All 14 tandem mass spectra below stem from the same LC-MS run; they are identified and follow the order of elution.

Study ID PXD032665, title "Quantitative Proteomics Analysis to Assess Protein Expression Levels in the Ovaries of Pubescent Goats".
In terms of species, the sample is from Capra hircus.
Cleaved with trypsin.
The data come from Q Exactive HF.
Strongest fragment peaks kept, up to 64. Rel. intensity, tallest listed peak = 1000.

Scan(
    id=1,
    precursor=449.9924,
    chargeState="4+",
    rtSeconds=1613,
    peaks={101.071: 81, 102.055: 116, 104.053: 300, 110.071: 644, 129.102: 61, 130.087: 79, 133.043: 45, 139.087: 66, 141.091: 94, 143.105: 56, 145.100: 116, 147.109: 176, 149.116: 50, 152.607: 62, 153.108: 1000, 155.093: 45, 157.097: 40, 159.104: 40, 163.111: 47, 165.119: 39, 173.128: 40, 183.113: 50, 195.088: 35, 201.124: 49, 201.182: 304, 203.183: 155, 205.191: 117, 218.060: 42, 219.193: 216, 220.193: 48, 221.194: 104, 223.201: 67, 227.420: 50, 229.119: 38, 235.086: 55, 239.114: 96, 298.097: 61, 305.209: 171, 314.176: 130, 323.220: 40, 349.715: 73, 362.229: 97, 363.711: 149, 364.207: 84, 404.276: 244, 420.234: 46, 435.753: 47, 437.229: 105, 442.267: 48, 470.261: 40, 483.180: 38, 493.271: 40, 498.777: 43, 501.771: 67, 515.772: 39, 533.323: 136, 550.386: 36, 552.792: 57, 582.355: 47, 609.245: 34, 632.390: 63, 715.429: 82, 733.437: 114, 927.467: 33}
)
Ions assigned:
| m/z | ion |
|---|---|
| 101.071 | imm Q |
| 102.055 | imm E |
| 104.053 | imm M |
| 110.071 | imm H |
| 133.043 | imm C(cam) |
| 404.276 | b1+ |
| 435.753 | b5++ |
| 515.772 | b6++ |
| 533.323 | b2+ |
| 582.355 | y2+ |
| 632.390 | b3+ |
| 715.429 | b4-H2O+ |
| 733.437 | b4+ |
| 927.467 | y5+ |
Best match: [iTRAQ8plex]-VEVTHC[Carbamidomethyl]GQMK[iTRAQ8plex] - 99%
Explained intensity: 29%; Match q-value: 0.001

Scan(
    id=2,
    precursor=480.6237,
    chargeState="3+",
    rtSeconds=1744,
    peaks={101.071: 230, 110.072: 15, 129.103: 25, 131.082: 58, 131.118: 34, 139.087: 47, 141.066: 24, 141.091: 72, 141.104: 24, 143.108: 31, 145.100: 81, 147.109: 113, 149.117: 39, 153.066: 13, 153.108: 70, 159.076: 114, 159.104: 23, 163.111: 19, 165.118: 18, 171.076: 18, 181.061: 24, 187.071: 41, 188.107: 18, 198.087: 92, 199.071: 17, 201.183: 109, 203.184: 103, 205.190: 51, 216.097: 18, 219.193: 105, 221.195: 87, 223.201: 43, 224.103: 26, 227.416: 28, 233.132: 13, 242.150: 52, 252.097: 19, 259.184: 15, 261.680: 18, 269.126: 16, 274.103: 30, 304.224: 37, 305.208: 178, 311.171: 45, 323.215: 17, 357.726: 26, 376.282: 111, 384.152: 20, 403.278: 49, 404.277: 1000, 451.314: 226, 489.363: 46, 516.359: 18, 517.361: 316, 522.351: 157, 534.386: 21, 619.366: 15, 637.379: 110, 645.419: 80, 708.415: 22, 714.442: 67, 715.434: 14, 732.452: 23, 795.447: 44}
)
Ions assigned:
| m/z | ion |
|---|---|
| 101.071 | imm Q |
| 131.082 | int. SA-CO |
| 141.066 | int. SA-H2O |
| 159.076 | int. SA |
| 187.071 | int. AD |
| 198.087 | int. QS-H2O |
| 216.097 | int. QS |
| 242.150 | int. IQ |
| 261.680 | y2++ |
| 274.103 | int. SAD |
| 305.208 | tag ion |
| 376.282 | a1+ |
| 404.277 | b1+ |
| 451.314 | y1+ |
| 489.363 | a2+ |
| 517.361 | b2+ |
| 522.351 | y2+ |
| 619.366 | y3-H2O+ |
| 637.379 | y3+ |
| 645.419 | b3+ |
| 708.415 | y4+ |
| 714.442 | b4-H2O+ |
| 732.452 | b4+ |
| 795.447 | y5+ |
Best match: [iTRAQ8plex]-VIQSADAK[iTRAQ8plex] - 99%
Explained intensity: 66%; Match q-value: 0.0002

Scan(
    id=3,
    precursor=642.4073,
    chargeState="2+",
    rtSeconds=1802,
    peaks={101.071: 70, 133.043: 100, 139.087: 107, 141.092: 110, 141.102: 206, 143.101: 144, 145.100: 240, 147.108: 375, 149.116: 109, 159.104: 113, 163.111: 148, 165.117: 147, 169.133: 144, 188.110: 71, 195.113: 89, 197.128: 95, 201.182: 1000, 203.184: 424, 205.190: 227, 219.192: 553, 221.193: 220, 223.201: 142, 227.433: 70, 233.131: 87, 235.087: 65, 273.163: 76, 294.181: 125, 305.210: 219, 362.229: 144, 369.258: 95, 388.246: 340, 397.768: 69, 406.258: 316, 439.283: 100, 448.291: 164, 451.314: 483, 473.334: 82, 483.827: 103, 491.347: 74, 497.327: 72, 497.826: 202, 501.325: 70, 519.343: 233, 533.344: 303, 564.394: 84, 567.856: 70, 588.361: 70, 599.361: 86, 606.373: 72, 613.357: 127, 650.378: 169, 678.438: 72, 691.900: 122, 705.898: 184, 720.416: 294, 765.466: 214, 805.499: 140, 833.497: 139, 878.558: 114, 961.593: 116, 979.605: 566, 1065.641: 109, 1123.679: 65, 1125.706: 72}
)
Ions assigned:
| m/z | ion |
|---|---|
| 305.210 | tag ion |
| 406.258 | b1+ |
| 451.314 | y1+ |
| 491.347 | a2+ |
| 501.325 | b2-H2O+ |
| 519.343 | b2+ |
| 564.394 | y2+ |
| 588.361 | b3-H2O+ |
| 606.373 | b3+ |
| 678.438 | y4+ |
| 720.416 | b5+ |
| 765.466 | y5+ |
| 805.499 | a6+ |
| 833.497 | b6+ |
| 878.558 | y6+ |
Best match: [iTRAQ8plex]-TLSGGIK[iTRAQ8plex] - 99%
Explained intensity: 23%; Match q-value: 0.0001

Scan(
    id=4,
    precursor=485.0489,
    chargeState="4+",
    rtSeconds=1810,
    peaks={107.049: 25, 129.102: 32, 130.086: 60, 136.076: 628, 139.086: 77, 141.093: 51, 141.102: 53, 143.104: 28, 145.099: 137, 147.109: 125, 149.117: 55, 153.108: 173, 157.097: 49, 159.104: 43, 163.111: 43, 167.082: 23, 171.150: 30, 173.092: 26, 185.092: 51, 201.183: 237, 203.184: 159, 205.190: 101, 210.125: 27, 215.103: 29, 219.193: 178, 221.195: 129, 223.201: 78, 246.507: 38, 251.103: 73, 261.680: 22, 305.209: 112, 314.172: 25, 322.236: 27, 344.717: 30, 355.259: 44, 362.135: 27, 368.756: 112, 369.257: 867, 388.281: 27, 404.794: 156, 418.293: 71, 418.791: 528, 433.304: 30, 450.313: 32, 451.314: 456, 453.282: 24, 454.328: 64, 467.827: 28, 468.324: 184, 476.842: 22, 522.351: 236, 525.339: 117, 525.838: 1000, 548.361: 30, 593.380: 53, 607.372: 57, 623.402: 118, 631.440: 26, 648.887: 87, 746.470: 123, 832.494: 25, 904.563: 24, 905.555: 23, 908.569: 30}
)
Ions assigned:
| m/z | ion |
|---|---|
| 136.076 | imm Y |
| 173.092 | int. TA |
| 215.103 | int. VD |
| 261.680 | y2++ |
| 305.209 | tag ion |
| 369.257 | b1++ |
| 418.791 | b2++ |
| 433.304 | y1-H2O+ |
| 451.314 | y1+ |
| 468.324 | b3++ |
| 522.351 | y2+ |
| 525.838 | b4++ |
| 607.372 | b5++ |
| 623.402 | y3+ |
| 648.887 | b6-H2O++ |
Best match: [iTRAQ8plex]-K[iTRAQ8plex]VVDYTTAK[iTRAQ8plex] - 99%
Explained intensity: 58%; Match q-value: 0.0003

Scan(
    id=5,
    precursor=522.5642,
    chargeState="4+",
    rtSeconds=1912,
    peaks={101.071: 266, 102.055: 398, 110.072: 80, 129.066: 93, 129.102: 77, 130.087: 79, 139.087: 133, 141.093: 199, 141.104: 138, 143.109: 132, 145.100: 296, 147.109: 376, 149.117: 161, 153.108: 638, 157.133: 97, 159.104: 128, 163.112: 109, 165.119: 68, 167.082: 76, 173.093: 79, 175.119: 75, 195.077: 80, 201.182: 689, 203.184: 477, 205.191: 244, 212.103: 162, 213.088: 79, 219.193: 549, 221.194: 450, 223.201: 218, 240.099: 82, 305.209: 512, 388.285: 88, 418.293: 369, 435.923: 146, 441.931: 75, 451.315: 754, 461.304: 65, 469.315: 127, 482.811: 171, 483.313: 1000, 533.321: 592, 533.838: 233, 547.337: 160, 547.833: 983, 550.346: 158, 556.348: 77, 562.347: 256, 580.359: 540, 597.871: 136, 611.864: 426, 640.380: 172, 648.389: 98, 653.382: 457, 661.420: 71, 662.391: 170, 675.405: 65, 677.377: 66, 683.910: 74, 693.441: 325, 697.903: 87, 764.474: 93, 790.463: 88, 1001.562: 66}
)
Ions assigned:
| m/z | ion |
|---|---|
| 101.071 | imm Q |
| 102.055 | imm E |
| 305.209 | tag ion |
| 418.293 | b1+ |
| 451.315 | y1+ |
| 483.313 | b3++ |
| 533.321 | b2+ |
| 547.833 | b4++ |
| 562.347 | y2-H2O+ |
| 580.359 | y2+ |
| 611.864 | b5++ |
| 653.382 | b6-H2O++ |
| 662.391 | b6++ |
| 677.377 | int. DK[iTRAQ8plex]E |
| 693.441 | y3+ |
| 697.903 | b7++ |
| 764.474 | y4+ |
Best match: [iTRAQ8plex]-LDK[iTRAQ8plex]EQTALEK[iTRAQ8plex] - 99%
Explained intensity: 47%; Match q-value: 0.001

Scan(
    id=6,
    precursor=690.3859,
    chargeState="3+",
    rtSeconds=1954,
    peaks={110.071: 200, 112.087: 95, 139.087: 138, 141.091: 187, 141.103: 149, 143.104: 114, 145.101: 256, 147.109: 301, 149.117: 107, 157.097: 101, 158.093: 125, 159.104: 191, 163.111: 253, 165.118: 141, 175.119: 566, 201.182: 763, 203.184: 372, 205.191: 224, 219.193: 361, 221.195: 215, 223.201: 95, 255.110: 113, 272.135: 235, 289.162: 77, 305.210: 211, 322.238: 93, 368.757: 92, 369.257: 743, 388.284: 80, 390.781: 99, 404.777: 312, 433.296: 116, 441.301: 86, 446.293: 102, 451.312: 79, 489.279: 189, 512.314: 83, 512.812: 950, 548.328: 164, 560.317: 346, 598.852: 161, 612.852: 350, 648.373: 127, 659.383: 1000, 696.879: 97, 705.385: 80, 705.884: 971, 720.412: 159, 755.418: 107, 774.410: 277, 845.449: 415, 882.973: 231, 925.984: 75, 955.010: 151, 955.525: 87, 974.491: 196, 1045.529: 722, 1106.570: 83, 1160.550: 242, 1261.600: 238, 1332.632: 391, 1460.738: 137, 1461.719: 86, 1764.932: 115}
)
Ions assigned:
| m/z | ion |
|---|---|
| 112.087 | imm R-NH3 |
| 158.093 | y1-NH3+ |
| 175.119 | y1+ |
| 272.135 | y2-NH3+ |
| 289.162 | y2+ |
| 305.210 | tag ion |
| 369.257 | b1++ |
| 404.777 | b2++ |
| 446.293 | b3-H2O++ |
| 489.279 | y4+ |
| 512.812 | b4++ |
| 548.328 | b5++ |
| 560.317 | y5+ |
| 612.852 | b6++ |
| 648.373 | b7++ |
| 659.383 | y6+ |
| 696.879 | b8-H2O++ |
| 705.884 | b8++ |
| 755.418 | b9++ |
| 774.410 | y7+ |
| 845.449 | y8+ |
| 974.491 | y9+ |
| 1045.529 | y10+ |
| 1160.550 | y11+ |
| 1261.600 | y12+ |
| 1332.632 | y13+ |
Best match: [iTRAQ8plex]-K[iTRAQ8plex]ATDAEADVASLNR - 99%
Explained intensity: 59%; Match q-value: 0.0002

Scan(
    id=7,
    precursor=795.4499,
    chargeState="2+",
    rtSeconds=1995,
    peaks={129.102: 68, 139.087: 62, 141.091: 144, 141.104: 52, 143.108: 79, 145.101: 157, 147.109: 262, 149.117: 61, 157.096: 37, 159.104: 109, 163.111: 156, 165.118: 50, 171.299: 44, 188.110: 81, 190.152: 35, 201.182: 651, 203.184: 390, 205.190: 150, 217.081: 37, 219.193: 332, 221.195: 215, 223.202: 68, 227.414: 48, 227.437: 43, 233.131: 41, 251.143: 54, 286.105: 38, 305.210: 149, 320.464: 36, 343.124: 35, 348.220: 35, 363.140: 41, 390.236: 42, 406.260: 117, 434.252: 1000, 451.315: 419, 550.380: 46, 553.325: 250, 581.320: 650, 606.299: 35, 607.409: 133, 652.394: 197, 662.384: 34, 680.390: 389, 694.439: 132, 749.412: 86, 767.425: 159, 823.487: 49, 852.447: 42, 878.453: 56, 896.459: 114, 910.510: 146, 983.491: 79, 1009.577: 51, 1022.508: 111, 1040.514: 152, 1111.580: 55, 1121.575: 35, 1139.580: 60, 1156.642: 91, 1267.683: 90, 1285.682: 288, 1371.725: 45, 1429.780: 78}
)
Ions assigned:
| m/z | ion |
|---|---|
| 129.102 | int. GV-CO |
| 157.096 | int. GV |
| 217.081 | int. SE |
| 305.210 | tag ion |
| 406.260 | a1+ |
| 434.252 | b1+ |
| 451.315 | y1+ |
| 550.380 | y2+ |
| 553.325 | a2+ |
| 581.320 | b2+ |
| 607.409 | y3+ |
| 652.394 | a3+ |
| 662.384 | b3-H2O+ |
| 680.390 | b3+ |
| 694.439 | y4+ |
| 749.412 | b4-H2O+ |
| 767.425 | b4+ |
| 823.487 | y5+ |
| 878.453 | b5-H2O+ |
| 896.459 | b5+ |
| 910.510 | y6+ |
| 983.491 | b6+ |
| 1009.577 | y7+ |
| 1022.508 | b7-H2O+ |
| 1040.514 | b7+ |
| 1111.580 | a8+ |
| 1121.575 | b8-H2O+ |
| 1139.580 | b8+ |
| 1156.642 | y8+ |
Best match: [iTRAQ8plex]-EFVSESGVK[iTRAQ8plex] - 99%
Explained intensity: 55%; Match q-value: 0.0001

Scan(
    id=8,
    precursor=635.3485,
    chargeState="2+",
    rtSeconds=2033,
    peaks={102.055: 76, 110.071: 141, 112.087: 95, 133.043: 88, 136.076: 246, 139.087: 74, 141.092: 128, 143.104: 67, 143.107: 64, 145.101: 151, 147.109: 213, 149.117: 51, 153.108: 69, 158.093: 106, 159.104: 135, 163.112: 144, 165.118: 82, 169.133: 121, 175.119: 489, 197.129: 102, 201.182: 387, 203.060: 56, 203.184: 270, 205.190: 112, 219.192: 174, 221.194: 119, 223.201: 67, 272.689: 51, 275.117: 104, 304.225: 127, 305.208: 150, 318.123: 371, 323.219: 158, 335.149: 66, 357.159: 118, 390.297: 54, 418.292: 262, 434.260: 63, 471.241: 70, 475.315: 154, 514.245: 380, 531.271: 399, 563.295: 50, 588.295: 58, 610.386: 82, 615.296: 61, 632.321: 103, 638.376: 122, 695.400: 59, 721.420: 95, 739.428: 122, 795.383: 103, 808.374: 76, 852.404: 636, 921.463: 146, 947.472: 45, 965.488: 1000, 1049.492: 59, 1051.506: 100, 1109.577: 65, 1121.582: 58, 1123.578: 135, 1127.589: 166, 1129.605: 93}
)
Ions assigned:
| m/z | ion |
|---|---|
| 112.087 | imm R-NH3 |
| 133.043 | imm C(cam) |
| 136.076 | imm Y |
| 158.093 | y1-NH3+ |
| 175.119 | y1+ |
| 318.123 | y2-NH3+ |
| 335.149 | y2+ |
| 357.159 | int. PVC[Carbamidomethyl] |
| 390.297 | a1+ |
| 418.292 | b1+ |
| 475.315 | b2+ |
| 514.245 | y4-NH3+ |
| 531.271 | y4+ |
| 610.386 | a3+ |
| 615.296 | y5-NH3+ |
| 632.321 | y5+ |
| 638.376 | b3+ |
| 721.420 | b4-H2O+ |
| 739.428 | b4+ |
| 795.383 | y6+ |
| 852.404 | y7+ |
Best match: [iTRAQ8plex]-LGYTPVC[Carbamidomethyl]R - 99%
Explained intensity: 42%; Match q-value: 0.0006

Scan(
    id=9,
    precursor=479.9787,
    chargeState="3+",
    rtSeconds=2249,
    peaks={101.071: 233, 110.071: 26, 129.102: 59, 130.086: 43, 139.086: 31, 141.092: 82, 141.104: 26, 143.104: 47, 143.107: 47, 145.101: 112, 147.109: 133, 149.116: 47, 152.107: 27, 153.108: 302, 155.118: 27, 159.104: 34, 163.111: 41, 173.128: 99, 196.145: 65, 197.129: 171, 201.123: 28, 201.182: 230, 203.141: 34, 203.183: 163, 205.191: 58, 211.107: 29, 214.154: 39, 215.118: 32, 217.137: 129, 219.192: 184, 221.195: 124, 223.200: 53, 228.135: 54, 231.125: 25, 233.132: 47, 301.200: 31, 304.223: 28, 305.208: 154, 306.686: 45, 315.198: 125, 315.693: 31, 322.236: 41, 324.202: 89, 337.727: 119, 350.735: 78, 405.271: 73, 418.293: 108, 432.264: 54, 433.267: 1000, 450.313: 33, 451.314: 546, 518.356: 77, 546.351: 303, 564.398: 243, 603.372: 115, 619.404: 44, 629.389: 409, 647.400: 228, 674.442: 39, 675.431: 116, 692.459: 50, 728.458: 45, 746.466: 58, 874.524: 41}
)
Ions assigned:
| m/z | ion |
|---|---|
| 101.071 | imm Q |
| 173.128 | int. TV-CO |
| 201.123 | int. TV |
| 228.135 | int. VQ |
| 305.208 | tag ion |
| 405.271 | a1+ |
| 433.267 | b1+ |
| 451.314 | y1+ |
| 518.356 | a2+ |
| 546.351 | b2+ |
| 564.398 | y2+ |
| 619.404 | a3+ |
| 629.389 | b3-H2O+ |
| 647.400 | b3+ |
| 674.442 | y3-H2O+ |
| 675.431 | y3-NH3+ |
| 692.459 | y3+ |
| 728.458 | b4-H2O+ |
| 746.466 | b4+ |
| 874.524 | b5+ |
Best match: [iTRAQ8plex]-QLTVQLK[iTRAQ8plex] - 99%
Explained intensity: 53%; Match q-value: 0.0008

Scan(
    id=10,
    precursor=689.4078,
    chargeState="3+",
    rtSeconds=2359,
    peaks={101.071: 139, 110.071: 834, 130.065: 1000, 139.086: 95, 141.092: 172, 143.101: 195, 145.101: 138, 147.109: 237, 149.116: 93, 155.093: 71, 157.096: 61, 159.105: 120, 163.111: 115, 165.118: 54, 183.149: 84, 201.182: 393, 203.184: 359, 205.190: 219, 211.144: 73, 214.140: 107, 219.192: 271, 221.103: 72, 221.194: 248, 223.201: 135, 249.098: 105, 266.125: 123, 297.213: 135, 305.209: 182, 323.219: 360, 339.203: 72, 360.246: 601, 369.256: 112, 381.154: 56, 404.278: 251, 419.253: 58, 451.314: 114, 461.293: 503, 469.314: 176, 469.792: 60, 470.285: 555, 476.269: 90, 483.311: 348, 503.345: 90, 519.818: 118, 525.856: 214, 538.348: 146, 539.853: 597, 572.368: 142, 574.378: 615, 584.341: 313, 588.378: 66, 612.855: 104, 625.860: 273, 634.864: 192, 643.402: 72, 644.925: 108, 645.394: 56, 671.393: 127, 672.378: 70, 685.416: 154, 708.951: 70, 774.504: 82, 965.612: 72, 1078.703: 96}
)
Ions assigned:
| m/z | ion |
|---|---|
| 305.209 | tag ion |
| 369.256 | b1++ |
| 451.314 | y1+ |
| 470.285 | b3++ |
| 519.818 | b4++ |
| 538.348 | y2+ |
| 584.341 | b5++ |
| 625.860 | b6-H2O++ |
| 634.864 | b6++ |
| 685.416 | y3+ |
Best match: [iTRAQ8plex]-K[iTRAQ8plex]SDVETIFSK[iTRAQ8plex] - 99%
Explained intensity: 17%; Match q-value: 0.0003

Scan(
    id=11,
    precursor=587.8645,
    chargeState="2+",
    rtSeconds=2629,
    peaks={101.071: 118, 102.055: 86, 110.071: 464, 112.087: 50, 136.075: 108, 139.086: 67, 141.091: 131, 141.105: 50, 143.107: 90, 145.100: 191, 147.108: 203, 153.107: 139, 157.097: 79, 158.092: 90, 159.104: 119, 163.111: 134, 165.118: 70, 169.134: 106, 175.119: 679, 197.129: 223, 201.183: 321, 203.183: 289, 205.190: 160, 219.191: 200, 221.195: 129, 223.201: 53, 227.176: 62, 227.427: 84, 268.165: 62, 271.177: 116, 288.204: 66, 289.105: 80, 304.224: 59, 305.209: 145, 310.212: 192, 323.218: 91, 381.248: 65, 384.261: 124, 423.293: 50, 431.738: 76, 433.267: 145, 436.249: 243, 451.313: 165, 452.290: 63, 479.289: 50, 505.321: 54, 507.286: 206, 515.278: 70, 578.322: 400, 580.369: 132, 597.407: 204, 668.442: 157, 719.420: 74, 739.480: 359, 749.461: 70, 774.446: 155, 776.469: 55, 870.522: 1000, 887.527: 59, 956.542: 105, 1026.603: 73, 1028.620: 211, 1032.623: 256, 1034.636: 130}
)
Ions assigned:
| m/z | ion |
|---|---|
| 112.087 | imm R-NH3 |
| 158.092 | y1-NH3+ |
| 175.119 | y1+ |
| 268.165 | int. APV |
| 271.177 | y2-NH3+ |
| 288.204 | y2+ |
| 305.209 | tag ion |
| 310.212 | int. PVL |
| 381.248 | int. APVL |
| 384.261 | y3-NH3+ |
| 423.293 | int. PVLL |
| 436.249 | b1+ |
| 479.289 | a2+ |
| 507.286 | b2+ |
| 578.322 | b3+ |
| 597.407 | y5+ |
| 668.442 | y6+ |
| 739.480 | y7+ |
| 774.446 | b5+ |
| 887.527 | b6+ |
Best match: [iTRAQ8plex]-MAAPVLLR - 99%
Explained intensity: 35%; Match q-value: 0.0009

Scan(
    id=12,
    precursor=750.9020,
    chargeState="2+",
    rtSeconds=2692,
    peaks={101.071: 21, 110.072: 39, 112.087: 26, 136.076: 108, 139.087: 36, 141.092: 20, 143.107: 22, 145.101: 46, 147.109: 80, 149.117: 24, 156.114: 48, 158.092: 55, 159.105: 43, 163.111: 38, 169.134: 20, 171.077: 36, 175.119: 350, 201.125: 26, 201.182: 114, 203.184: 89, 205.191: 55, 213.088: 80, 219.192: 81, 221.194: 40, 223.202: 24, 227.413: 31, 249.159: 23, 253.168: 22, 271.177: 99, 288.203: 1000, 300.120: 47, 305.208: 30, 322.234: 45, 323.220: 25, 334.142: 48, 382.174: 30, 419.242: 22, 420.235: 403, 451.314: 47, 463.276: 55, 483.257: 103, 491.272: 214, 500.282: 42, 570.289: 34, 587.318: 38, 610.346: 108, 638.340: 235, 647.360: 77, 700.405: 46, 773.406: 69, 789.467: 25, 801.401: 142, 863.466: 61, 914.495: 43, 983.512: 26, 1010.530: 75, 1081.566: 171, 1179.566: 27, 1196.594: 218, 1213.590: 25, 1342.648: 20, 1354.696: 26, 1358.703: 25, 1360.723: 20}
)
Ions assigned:
| m/z | ion |
|---|---|
| 112.087 | imm R-NH3 |
| 136.076 | imm Y |
| 158.092 | y1-NH3+ |
| 175.119 | y1+ |
| 201.125 | int. LS |
| 213.088 | int. PD |
| 271.177 | y2-NH3+ |
| 288.203 | y2+ |
| 300.120 | int. SPD |
| 382.174 | int. AFY |
| 420.235 | b1+ |
| 463.276 | a2+ |
| 483.257 | y4-NH3+ |
| 491.272 | b2+ |
| 500.282 | y4+ |
| 570.289 | y5-NH3+ |
| 587.318 | y5+ |
| 610.346 | a3+ |
| 638.340 | b3+ |
| 700.405 | y6+ |
| 801.401 | b4+ |
| 863.466 | y7+ |
| 914.495 | b5+ |
| 983.512 | b6-H2O+ |
| 1010.530 | y8+ |
| 1081.566 | y9+ |
| 1213.590 | b8+ |
Best match: [iTRAQ8plex]-DAFYLSPDIR - 99%
Explained intensity: 68%; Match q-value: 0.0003

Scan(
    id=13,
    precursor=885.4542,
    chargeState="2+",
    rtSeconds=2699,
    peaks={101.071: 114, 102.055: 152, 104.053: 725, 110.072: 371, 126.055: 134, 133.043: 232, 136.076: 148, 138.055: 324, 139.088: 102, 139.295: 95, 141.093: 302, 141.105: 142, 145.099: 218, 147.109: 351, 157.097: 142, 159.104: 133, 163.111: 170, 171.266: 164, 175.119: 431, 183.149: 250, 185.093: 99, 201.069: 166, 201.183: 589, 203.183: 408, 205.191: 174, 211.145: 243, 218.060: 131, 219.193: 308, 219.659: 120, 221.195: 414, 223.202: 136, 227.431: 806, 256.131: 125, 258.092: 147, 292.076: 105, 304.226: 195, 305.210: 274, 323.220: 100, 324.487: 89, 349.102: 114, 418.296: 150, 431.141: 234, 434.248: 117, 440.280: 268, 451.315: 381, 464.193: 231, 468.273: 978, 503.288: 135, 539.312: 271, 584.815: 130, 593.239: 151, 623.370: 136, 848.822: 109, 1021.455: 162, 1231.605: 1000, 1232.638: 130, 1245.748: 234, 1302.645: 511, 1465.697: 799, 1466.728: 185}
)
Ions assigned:
| m/z | ion |
|---|---|
| 102.055 | imm E |
| 133.043 | imm C(cam) |
| 136.076 | imm Y |
| 175.119 | y1+ |
| 440.280 | a1+ |
| 464.193 | y3+ |
| 468.273 | b1+ |
| 539.312 | b2+ |
| 593.239 | y4+ |
| 1021.455 | y8+ |
| 1231.605 | y10+ |
| 1302.645 | y11+ |
| 1466.728 | b10+ |
Best match: [iTRAQ8plex]-YAPIVSLEEC[Carbamidomethyl]ER - 99%
Explained intensity: 30%; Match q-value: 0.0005

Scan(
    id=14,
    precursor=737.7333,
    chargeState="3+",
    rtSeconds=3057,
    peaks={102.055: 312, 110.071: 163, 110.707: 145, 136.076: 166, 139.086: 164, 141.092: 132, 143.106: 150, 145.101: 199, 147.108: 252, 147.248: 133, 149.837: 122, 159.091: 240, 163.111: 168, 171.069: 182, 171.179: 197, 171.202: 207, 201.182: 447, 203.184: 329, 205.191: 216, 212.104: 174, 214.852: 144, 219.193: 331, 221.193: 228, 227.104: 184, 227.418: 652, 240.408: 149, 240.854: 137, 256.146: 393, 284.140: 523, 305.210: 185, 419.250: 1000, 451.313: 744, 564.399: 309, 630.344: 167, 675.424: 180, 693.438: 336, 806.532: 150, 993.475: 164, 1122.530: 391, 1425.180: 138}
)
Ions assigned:
| m/z | ion |
|---|---|
| 102.055 | imm E |
| 159.091 | imm W |
| 305.210 | tag ion |
| 419.250 | b1+ |
| 451.313 | y1+ |
| 564.399 | y2+ |
| 630.344 | b3+ |
| 675.424 | y3-H2O+ |
| 693.438 | y3+ |
| 806.532 | y4+ |
| 993.475 | b6+ |
| 1122.530 | b7+ |
Best match: [iTRAQ8plex]-NPNFSEEPWLEIK[iTRAQ8plex] - 99%
Explained intensity: 39%; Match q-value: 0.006